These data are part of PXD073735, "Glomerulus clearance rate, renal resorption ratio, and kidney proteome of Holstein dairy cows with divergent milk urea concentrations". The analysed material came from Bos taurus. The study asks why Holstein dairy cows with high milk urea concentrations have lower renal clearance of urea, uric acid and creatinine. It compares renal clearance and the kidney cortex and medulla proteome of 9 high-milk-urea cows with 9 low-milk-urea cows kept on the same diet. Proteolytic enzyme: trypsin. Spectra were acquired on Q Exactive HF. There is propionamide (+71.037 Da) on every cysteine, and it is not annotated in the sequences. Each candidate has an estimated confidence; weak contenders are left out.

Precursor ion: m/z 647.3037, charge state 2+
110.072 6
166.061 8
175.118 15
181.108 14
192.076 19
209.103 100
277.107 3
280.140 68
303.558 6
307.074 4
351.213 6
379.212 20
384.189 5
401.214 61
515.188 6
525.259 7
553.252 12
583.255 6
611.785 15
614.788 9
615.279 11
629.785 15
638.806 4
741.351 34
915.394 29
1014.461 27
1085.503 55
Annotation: b2 at 209.103, b3 at 280.140, y3 at 401.214, y9 at 1085.503, y6 at 741.351, y7 at 915.394, y8 at 1014.461, b4 at 379.212, y1 at 175.118, y10 2+ at 611.785, a2 at 181.108, b5 at 553.252, a5 at 525.259, int(CPQD) at 515.188, imm H at 110.072, a4 at 351.213, y3-NH3 at 384.189
ID: AHAVCPQDPER (0.99)
PTMs: only the fixed ones
Explained intensity: 85%
Bonds covered: 7 of 10
Species: Bos taurus
Observed mass: 1292.593 Da
Order not fixed by the main ion series: P6-D8, P9-E10